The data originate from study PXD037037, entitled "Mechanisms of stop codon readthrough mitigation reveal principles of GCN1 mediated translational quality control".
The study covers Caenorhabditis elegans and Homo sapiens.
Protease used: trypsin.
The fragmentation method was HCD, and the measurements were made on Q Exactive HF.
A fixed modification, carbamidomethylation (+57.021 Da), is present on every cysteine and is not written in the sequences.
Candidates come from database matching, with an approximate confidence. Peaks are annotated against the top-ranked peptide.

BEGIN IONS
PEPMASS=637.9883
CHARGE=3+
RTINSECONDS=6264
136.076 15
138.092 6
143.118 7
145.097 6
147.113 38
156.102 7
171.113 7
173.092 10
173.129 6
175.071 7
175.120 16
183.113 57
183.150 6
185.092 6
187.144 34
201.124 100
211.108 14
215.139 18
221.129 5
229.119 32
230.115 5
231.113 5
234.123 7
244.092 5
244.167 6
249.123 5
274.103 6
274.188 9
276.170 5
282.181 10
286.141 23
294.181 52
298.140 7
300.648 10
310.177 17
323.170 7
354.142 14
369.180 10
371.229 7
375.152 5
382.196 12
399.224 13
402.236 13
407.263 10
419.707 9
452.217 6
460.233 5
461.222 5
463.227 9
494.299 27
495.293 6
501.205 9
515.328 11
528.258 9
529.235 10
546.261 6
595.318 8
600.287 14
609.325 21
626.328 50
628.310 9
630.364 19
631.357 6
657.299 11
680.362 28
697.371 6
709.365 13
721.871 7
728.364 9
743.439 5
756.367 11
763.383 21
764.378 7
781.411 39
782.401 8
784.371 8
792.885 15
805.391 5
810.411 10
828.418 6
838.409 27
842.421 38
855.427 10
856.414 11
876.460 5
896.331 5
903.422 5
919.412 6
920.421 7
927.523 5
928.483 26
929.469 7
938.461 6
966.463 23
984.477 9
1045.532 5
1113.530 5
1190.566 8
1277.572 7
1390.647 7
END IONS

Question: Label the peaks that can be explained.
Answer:
147.113,y1 +K
294.181,y2 +F
407.263,y3 +L
494.299,y4 +S
609.325,y5 +D
680.362,y6 +A
781.411,y7 +T
928.483,y8 +F
728.364,y12++
792.885,y13++ +E
842.421,y14++ +V
229.119,b2 +EV
856.414,b7
984.477,b8 +Q
276.170,y2-H2O
764.378,y7-NH3
784.371,y13-NH3++
211.108,b2-H2O
310.177,b3-H2O
595.318,b5-H2O
709.365,b6-H2O
838.409,b7-H2O
419.707,b7-H2O++
966.463,b8-H2O
1113.530,b9-H2O
201.124,a2
828.418,a7
145.097,internal-TA-CO
173.092,internal-TA
221.129,internal-FT-CO
231.113,internal-FT-H2O
244.092,internal-NE
249.123,internal-FT
274.103,internal-ADS
375.152,internal-TADS
529.235,internal-ERNE

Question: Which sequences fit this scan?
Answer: EVVERNEQFTADSLFK [firm, 99%]